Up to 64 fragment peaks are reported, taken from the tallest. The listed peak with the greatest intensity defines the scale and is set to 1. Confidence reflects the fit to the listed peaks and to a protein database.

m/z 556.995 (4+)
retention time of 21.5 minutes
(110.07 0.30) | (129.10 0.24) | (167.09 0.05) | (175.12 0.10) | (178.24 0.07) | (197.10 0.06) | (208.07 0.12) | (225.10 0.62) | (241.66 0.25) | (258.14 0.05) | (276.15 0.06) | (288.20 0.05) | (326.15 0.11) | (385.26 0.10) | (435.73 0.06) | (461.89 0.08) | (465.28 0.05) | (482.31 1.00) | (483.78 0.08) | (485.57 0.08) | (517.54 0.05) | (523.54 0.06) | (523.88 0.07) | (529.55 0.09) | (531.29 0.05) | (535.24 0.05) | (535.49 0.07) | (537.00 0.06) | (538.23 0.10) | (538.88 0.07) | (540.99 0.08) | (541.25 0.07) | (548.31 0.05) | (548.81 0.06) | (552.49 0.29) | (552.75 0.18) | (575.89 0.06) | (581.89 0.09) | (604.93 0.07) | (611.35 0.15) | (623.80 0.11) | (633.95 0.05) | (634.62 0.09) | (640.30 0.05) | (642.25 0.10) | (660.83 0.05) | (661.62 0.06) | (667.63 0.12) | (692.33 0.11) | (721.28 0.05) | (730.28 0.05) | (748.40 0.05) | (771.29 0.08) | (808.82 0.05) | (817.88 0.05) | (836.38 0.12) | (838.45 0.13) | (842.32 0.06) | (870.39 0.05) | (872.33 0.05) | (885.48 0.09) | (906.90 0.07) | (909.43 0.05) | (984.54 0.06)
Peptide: SHTSNDEAHYM(+15.99)STHEPPIR 99%
Formula: C92H137N29O34S
Calculated mass: 2223.9603 Da
Bond coverage: 14 of 18
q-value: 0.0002
Species: Prevotella intermedia
Neutral mass: 2223.951 Da
Ions assigned:
110.07,H immonium
175.12,y1
197.10,a2
225.10,b2
241.66,y4²⁺
288.20,y2
326.15,b3
385.26,y3
461.89,y11³⁺
465.28,y4-NH3
482.31,y4
485.57,y12³⁺
535.24,y18⁴⁺
535.49,y18⁴⁺ 13C
538.88,b14³⁺
540.99,precursor-CH4SO⁴⁺
541.25,precursor-CH4SO⁴⁺ 13C
552.49,precursor-H2O⁴⁺
552.75,precursor-NH3⁴⁺
581.89,b15³⁺
604.93,y15³⁺
611.35,y5
623.80,y10²⁺
633.95,y16³⁺
642.25,b6
667.63,y17³⁺
692.33,y11²⁺
730.28,b13-H2O²⁺
748.40,y6
771.29,b7
842.32,b8
872.33,b15²⁺
906.90,y15²⁺

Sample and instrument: Source organism: Prevotella intermedia ATCC 25611 = DSM 20706. Conditions of this sample: strain: ATCC 25611; medium: brain-heart infusion and tryptic soy broth with hemin, vitamin K and cysteine; time: 24 h growth. Enzymatic digestion was performed using trypsin. The fragmentation method was HCD, and the measurements were made on Orbitrap Fusion Lumos.